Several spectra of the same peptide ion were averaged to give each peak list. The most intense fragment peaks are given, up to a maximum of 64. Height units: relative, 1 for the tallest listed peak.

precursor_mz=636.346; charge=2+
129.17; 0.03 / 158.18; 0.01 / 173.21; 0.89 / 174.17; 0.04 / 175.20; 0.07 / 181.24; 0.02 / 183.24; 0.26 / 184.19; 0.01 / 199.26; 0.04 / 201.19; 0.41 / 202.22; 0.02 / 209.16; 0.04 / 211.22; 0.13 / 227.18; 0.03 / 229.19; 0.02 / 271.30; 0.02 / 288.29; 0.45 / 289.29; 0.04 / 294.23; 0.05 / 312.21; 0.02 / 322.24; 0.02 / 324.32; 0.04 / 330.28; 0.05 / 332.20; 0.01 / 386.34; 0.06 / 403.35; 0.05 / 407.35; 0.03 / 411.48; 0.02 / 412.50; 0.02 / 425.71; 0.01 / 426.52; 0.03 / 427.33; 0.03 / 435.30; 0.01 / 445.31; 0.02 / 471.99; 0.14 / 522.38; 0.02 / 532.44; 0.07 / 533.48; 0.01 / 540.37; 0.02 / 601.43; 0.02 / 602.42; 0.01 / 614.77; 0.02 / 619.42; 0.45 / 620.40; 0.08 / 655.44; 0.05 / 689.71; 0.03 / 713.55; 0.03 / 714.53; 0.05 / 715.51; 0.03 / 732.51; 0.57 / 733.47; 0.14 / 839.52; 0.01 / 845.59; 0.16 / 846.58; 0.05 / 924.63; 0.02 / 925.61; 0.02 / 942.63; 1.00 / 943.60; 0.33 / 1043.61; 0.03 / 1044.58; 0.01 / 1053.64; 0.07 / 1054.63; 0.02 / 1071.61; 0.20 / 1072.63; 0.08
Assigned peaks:
- y1 +R, 175.20
- y2 +L, 288.29
- y3 +D, 403.35
- y4 +E, 532.44
- y5 +S, 619.42
- y6 +L, 732.51
- y7 +I, 845.59
- y8 +P, 942.63
- y8++, 471.99
- y9 +E, 1071.61
- b2 +SI, 201.19
- b3 +E, 330.28
- b4 +P, 427.33
- b5 +I, 540.37
- y3-NH3, 386.34
- y5-H2O, 601.43
- y6-H2O, 714.53
- y8-H2O, 924.63
- y8-NH3, 925.61
- y9-H2O, 1053.64
- b2-H2O, 183.24
- b3-H2O, 312.21
- b5-H2O, 522.38
- a2, 173.21
- y4 13C, 533.48
- y5 13C, 620.40
- y6 13C, 733.47
- y7 13C, 846.58
- y8 13C, 943.60
- y9 13C, 1072.63
Interpretation: SIEPILSEDLR
Match probability: 99%
Mods: none | Matched intensity: 86% | Cleavages seen: 9 of 10 | Residues the ladder does not order: S1-I2

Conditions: The biological source of the sample is Zea mays. Method used for fragmentation: HCD. Low-resolution MS/MS; allow 0.5 m/z on fragment masses.